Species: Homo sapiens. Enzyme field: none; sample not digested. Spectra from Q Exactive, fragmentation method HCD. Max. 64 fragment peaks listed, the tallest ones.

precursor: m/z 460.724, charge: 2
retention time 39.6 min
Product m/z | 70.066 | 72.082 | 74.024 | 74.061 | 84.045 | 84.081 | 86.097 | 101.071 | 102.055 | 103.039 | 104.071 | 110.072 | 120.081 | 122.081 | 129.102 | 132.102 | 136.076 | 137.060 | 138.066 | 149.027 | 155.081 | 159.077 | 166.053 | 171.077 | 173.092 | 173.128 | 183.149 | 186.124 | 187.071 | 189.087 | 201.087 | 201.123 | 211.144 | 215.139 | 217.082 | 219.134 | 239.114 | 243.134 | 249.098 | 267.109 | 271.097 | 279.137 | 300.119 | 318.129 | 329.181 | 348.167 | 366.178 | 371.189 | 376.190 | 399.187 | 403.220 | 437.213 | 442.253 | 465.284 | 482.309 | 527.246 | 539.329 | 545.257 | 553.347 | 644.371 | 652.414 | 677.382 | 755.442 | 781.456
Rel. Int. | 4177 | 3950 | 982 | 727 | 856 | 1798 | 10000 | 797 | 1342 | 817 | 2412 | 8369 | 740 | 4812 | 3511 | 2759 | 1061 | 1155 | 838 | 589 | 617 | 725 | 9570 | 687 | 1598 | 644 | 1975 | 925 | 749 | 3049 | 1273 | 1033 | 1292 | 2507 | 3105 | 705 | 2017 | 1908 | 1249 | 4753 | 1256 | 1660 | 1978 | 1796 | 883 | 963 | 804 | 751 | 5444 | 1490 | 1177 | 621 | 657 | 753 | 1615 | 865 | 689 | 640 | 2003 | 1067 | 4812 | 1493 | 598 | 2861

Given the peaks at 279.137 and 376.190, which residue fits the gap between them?
Gap 97.053: proline (P), residue mass 97.053.

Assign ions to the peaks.
166.053 is y1 +M[Oxidation], 279.137 is y2 +I, 376.190 is y3 +P, 217.082 is b2 +SE, 318.129 is b3 +T, 545.257 is b5 +VQ, 215.139 is y2-CH4SO, 300.119 is b3-H2O, 399.187 is b4-H2O, 527.246 is b5-H2O, 189.087 is a2, 329.181 is internal TVQ, 70.066 is imm P, 72.082 is imm V, 74.061 is imm T, 84.045 is imm E-H2O, 86.097 is imm L/I, 101.071 is imm Q, 102.055 is imm E

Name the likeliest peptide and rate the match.
SETVQPIM[Oxidation] (0.95)

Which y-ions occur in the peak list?
y1, y2 and y3.